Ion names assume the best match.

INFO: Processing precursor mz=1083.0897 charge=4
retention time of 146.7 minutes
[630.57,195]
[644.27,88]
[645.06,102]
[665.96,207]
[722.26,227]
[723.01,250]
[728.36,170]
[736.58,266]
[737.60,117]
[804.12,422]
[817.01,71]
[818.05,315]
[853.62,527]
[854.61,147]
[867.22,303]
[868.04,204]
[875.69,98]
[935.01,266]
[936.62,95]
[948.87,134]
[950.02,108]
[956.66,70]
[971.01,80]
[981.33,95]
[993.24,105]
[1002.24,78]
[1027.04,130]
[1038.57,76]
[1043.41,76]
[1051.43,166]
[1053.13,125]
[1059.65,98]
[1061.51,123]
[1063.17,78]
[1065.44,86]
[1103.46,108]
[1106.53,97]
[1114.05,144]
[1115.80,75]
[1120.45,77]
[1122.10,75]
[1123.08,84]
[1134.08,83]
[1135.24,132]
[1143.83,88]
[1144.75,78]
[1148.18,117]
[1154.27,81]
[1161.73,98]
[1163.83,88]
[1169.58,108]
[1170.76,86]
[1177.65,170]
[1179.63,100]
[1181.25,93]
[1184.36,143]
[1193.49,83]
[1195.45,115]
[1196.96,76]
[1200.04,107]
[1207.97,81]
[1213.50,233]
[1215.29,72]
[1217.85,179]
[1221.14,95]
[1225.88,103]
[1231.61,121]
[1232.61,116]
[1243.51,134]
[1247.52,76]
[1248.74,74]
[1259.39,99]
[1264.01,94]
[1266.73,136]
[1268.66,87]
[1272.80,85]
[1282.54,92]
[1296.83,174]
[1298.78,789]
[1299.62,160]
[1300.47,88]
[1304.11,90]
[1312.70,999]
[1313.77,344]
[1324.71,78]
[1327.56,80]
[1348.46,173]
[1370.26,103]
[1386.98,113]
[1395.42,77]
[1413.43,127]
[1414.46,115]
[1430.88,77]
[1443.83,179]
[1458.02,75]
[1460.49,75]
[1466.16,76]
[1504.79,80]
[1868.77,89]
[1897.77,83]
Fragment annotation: nothing assigned
Leading candidate: no confident match

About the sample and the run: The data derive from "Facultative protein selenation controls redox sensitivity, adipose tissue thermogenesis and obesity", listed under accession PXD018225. The sample originates from Mus musculus. The digestion used trypsin. Spectra from LTQ Orbitrap Velos, fragmentation method CID. Fragment m/z values are accurate only to about 0.5.